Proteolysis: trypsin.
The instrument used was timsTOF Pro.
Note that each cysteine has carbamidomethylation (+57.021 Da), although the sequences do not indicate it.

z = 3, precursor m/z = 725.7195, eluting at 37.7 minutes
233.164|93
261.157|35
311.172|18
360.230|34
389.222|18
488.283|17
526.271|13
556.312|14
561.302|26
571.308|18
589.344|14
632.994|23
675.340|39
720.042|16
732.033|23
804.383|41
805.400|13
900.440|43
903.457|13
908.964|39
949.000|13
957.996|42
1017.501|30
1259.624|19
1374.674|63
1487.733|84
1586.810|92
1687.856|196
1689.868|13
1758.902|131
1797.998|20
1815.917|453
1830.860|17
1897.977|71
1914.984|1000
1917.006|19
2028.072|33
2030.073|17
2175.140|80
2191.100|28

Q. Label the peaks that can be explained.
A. 561.302: y5, 675.340: y6, 804.383: y7, 903.457: y8, 1017.501: y9, 1259.624: y11, 1374.674: y12, 1487.733: y13, 1586.810: y14, 1687.856: y15, 1758.902: y16, 1815.917: y17, 1914.984: y18, 957.996: y18^2, 2028.072: y19, 261.157: b2, 360.230: b3, 488.283: b5, 589.344: b6, 1897.977: y18-17, 949.000: y18-18^2, 571.308: b11-17^2, 233.164: a2, 720.042: precursor-17^3, 2175.140: precursor

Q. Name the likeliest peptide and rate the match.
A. FIVGATVLDNKNVENGISER [0.99]